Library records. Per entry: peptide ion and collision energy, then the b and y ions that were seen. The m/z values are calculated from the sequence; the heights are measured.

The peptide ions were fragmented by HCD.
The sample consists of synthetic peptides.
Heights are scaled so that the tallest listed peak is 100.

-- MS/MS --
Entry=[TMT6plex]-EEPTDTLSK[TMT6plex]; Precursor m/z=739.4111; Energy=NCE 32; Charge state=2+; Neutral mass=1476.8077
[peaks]
(359.213 : 49.0) (b1)
(376.276 : 26.0) (y1)
(463.308 : 34.0) (y2)
(488.255 : 99.0) (b2)
(495.787 : 3.0) (y7(2+))
(576.392 : 14.0) (y3)
(585.308 : 4.0) (b3)
(677.440 : 86.0) (y4)
(686.356 : 7.0) (b4)
(792.466 : 10.0) (y5)
(801.383 : 80.0) (b5)
(893.514 : 6.0) (y6)
(902.430 : 11.0) (b6)
(990.567 : 100.0) (y7)
(1015.515 : 12.0) (b7)
(1102.547 : 14.0) (b8)
(1119.609 : 28.0) (y8)

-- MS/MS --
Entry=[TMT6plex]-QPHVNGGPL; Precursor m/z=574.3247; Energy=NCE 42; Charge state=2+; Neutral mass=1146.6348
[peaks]
(229.155 : 90.0) (y2)
(286.176 : 7.0) (y3)
(343.198 : 1.0) (y4)
(346.208 : 14.0) (b4(2+))
(358.229 : 100.0) (b1)
(403.230 : 17.0) (b5(2+))
(431.740 : 20.0) (b6(2+))
(455.282 : 17.0) (b2)
(460.251 : 17.0) (b7(2+))
(508.777 : 2.0) (b8(2+))
(592.340 : 62.0) (b3)
(691.409 : 7.0) (b4)
(790.421 : 2.0) (y8)
(805.452 : 5.0) (b5)
(862.473 : 4.0) (b6)
(919.495 : 4.0) (b7)

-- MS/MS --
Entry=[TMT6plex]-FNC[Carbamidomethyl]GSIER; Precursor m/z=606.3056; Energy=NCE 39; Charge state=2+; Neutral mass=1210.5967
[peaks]
(175.119 : 100.0) (y1)
(304.162 : 6.0) (y2)
(377.239 : 19.0) (b1)
(417.246 : 3.0) (y3)
(491.282 : 14.0) (b2)
(504.278 : 4.0) (y4)
(561.299 : 14.0) (y5)
(651.312 : 8.0) (b3)
(708.334 : 20.0) (b4)
(721.330 : 9.0) (y6)
(795.366 : 59.0) (b5)
(835.373 : 21.0) (y7)
(908.450 : 17.0) (b6)
(1037.492 : 23.0) (b7)

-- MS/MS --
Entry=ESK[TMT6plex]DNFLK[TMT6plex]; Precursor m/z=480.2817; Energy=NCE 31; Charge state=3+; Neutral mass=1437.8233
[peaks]
(245.184 : 2.0) (y2(2+))
(376.276 : 100.0) (y1)
(489.360 : 76.0) (y2)
(574.340 : 5.0) (b3)
(611.882 : 6.0) (y6(2+))
(636.428 : 19.0) (y3)
(655.398 : 3.0) (y7(2+))
(689.367 : 9.0) (b4)
(750.471 : 3.0) (y4)
(803.410 : 8.0) (b5)
(950.478 : 2.0) (b6)

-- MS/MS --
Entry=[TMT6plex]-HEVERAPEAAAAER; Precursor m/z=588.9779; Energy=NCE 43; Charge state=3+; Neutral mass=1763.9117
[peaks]
(175.119 : 100.0) (y1)
(184.118 : 4.0) (b1(2+))
(248.639 : 9.0) (b2(2+))
(298.174 : 7.0) (b3(2+))
(304.162 : 7.0) (y2)
(359.180 : 1.0) (y7(2+))
(362.695 : 8.0) (b4(2+))
(367.229 : 30.0) (b1)
(375.199 : 7.0) (y3)
(407.706 : 8.0) (y8(2+))
(440.746 : 36.0) (b5(2+))
(446.236 : 12.0) (y4)
(476.264 : 5.0) (b6(2+))
(496.272 : 41.0) (b2)
(517.273 : 14.0) (y5)
(521.275 : 14.0) (y10(2+))
(524.790 : 2.0) (b7(2+))
(585.797 : 2.0) (y11(2+))
(588.310 : 37.0) (y6)
(589.312 : 90.0) (b8(2+))
(595.340 : 19.0) (b3)
(624.830 : 21.0) (b9(2+))
(635.331 : 12.0) (y12(2+))
(660.349 : 29.0) (b10(2+))
(695.867 : 21.0) (b11(2+))
(699.852 : 10.0) (y13(2+))
(717.353 : 15.0) (y7)
(724.383 : 14.0) (b4)
(731.386 : 7.0) (b12(2+))
(795.907 : 8.0) (b13(2+))
(814.405 : 37.0) (y8)
(885.442 : 17.0) (y9)

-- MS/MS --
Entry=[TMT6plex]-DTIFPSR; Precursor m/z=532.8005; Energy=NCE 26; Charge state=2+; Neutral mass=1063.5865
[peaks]
(175.119 : 68.0) (y1)
(262.151 : 2.0) (y2)
(345.197 : 38.0) (b1)
(359.204 : 14.0) (y3)
(446.245 : 12.0) (b2)
(506.272 : 16.0) (y4)
(559.329 : 37.0) (b3)
(619.356 : 9.0) (y5)
(706.397 : 100.0) (b4)
(720.404 : 46.0) (y6)
(803.450 : 3.0) (b5)
(890.482 : 46.0) (b6)

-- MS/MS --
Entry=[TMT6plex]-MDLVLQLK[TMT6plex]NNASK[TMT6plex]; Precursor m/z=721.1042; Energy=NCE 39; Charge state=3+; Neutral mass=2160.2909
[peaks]
(361.211 : 22.2) (b1)
(376.276 : 33.3) (y1)
(463.308 : 33.3) (y2)
(476.238 : 100.0) (b2)
(534.345 : 22.2) (y3)
(560.348 : 22.2) (y6(2+))
(589.322 : 44.4) (b3)
(616.890 : 22.2) (y7(2+))
(648.388 : 22.2) (y4)
(680.919 : 22.2) (y8(2+))
(688.390 : 55.6) (b4)
(700.441 : 33.3) (b8(2+))
(737.461 : 33.3) (y9(2+))
(757.462 : 11.1) (b9(2+))
(762.431 : 44.4) (y5)
(786.995 : 22.2) (y10(2+))
(801.474 : 33.3) (b5)
(814.484 : 11.1) (b10(2+))
(843.538 : 44.4) (y11(2+))
(901.051 : 11.1) (y12(2+))
(929.533 : 22.2) (b6)

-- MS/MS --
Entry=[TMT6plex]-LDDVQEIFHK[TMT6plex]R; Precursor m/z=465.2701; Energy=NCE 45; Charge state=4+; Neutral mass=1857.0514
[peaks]
(175.119 : 14.0) (y1)
(266.692 : 1.0) (y2(2+))
(335.222 : 5.0) (y3(2+))
(343.254 : 12.0) (b1)
(408.756 : 9.0) (y4(2+))
(458.281 : 37.0) (b2)
(465.298 : 8.0) (y5(2+))
(529.819 : 6.0) (y6(2+))
(573.308 : 100.0) (b3)
(593.848 : 3.0) (y7(2+))
(669.436 : 1.0) (y3)
(672.377 : 5.0) (b4)
(800.435 : 2.0) (b5)
(816.504 : 2.0) (y4)

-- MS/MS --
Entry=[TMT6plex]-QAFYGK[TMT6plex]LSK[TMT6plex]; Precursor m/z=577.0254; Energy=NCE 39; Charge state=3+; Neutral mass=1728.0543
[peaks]
(358.229 : 10.0) (b1)
(376.276 : 3.0) (y1)
(429.266 : 6.0) (b2)
(463.308 : 5.0) (y2)
(495.839 : 4.0) (y5(2+))
(576.334 : 4.0) (b3)
(576.392 : 2.0) (y3)
(577.371 : 100.0) (y6(2+))
(633.884 : 2.0) (b7(2+))
(650.905 : 5.0) (y7(2+))
(677.400 : 1.0) (b8(2+))
(686.424 : 13.0) (y8(2+))
(739.398 : 2.0) (b4)
(796.419 : 1.0) (b5)
(990.671 : 1.0) (y5)

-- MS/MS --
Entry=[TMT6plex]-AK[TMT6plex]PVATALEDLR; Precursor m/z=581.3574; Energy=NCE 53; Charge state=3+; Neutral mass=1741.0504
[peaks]
(175.119 : 61.0) (y1)
(288.203 : 100.0) (y2)
(301.207 : 19.0) (b1)
(329.736 : 14.0) (b2(2+))
(378.263 : 3.0) (b3(2+))
(403.230 : 4.0) (y3)
(427.797 : 14.0) (b4(2+))
(463.315 : 15.0) (b5(2+))
(513.839 : 10.0) (b6(2+))
(549.358 : 2.0) (b7(2+))
(658.465 : 4.0) (b2)
(1084.600 : 2.0) (y10)

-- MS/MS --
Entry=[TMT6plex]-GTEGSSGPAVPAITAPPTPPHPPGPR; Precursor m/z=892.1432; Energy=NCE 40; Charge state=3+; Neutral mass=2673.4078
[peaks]
(175.119 : 13.3) (y1)
(262.153 : 4.1) (y5(2+))
(287.192 : 5.1) (b1)
(329.193 : 2.0) (y3)
(330.682 : 7.1) (y6(2+))
(379.209 : 4.1) (y7(2+))
(388.239 : 6.1) (b2)
(426.246 : 9.2) (y4)
(427.735 : 17.3) (y8(2+))
(517.282 : 19.4) (b3)
(523.299 : 51.0) (y5)
(574.303 : 14.3) (b4)
(575.312 : 19.4) (y11(2+))
(660.358 : 5.1) (y6)
(661.335 : 19.4) (b5)
(748.367 : 21.4) (b6)
(757.410 : 12.2) (y7)
(805.389 : 88.8) (b7)
(854.463 : 32.6) (y8)
(902.442 : 11.2) (b8)
(955.511 : 13.3) (y9)
(973.479 : 100.0) (b9)
(1052.564 : 31.6) (y10)
(1072.547 : 60.2) (b10)
(1149.616 : 92.9) (y11)
(1220.653 : 12.2) (y12)
(1240.637 : 5.1) (b12)
(1321.701 : 13.3) (y13)
(1454.769 : 3.1) (b14)
(1602.875 : 10.2) (y16)

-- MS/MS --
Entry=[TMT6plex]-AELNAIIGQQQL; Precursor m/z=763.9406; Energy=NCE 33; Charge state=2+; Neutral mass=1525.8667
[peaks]
(132.102 : 3.0) (y1)
(260.160 : 12.0) (y2)
(301.207 : 2.0) (b1)
(388.219 : 8.0) (y3)
(430.250 : 8.0) (b2)
(543.334 : 8.0) (b3)
(573.299 : 3.0) (y5)
(657.377 : 20.0) (b4)
(686.383 : 5.0) (y6)
(728.414 : 70.0) (b5)
(841.498 : 100.0) (b6)
(954.582 : 52.0) (b7)
(1011.604 : 14.0) (b8)
(1139.662 : 16.0) (b9)
(1267.721 : 6.0) (b10)

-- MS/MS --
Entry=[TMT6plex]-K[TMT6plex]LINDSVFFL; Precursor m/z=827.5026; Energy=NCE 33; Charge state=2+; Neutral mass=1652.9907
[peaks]
(279.170 : 15.0) (y2)
(426.239 : 2.0) (y3)
(521.837 : 49.0) (b5(2+))
(565.353 : 63.0) (b6(2+))
(587.428 : 4.0) (b1)
(614.887 : 100.0) (b7(2+))
(688.421 : 93.0) (b8(2+))
(700.512 : 3.0) (b2)
(761.955 : 20.0) (b9(2+))
(813.596 : 3.0) (b3)
(927.639 : 1.0) (b4)
(1042.666 : 4.0) (b5)
(1129.698 : 7.0) (b6)
(1228.767 : 10.0) (b7)
(1375.835 : 5.0) (b8)